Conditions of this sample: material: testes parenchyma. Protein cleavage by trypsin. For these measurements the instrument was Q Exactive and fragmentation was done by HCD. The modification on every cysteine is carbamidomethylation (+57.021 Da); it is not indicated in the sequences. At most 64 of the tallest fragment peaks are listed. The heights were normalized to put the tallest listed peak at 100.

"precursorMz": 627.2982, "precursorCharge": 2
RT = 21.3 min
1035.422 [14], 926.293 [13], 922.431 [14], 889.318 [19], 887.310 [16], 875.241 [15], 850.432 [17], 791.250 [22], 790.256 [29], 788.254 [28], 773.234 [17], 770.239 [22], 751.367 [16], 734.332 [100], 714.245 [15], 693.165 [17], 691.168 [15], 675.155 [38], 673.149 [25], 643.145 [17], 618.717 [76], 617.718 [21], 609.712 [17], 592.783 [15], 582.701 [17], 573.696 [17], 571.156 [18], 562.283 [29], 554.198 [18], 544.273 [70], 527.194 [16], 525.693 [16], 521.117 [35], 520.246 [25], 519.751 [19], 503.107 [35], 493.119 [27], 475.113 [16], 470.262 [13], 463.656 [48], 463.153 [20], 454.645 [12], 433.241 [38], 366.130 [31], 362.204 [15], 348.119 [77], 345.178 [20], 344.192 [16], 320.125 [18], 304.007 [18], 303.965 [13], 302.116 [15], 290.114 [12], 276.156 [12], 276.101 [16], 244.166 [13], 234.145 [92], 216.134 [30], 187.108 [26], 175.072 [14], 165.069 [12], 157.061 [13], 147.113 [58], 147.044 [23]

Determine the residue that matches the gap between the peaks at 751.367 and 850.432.
Subtraction gives 99.065, which matches the residue mass of valine (V) (99.068).

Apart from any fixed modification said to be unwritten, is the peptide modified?
Yes, it has oxidation on M1 and oxidation on M8.

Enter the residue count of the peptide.
10 residues.

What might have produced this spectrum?
1) M(+15.99)QQVLEQM(+15.99)SK - fairly confident, 95%
2) M(+15.99)QQVLEM(+15.99)QSK - doubtful, 5%
These differ by one swap of neighbours.

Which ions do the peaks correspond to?
147.113 y1 | 216.134 y2-18 | 234.145 y2 | 276.101 b2 | 470.262 int. QVLE | 751.367 y6 | 850.432 y7

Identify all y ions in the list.
y1, y2, y6 and y7.

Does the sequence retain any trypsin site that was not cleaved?
Missed cleavages: none.

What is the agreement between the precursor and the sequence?
That is an error of +2.1 ppm, since the calculated m/z is 627.2969.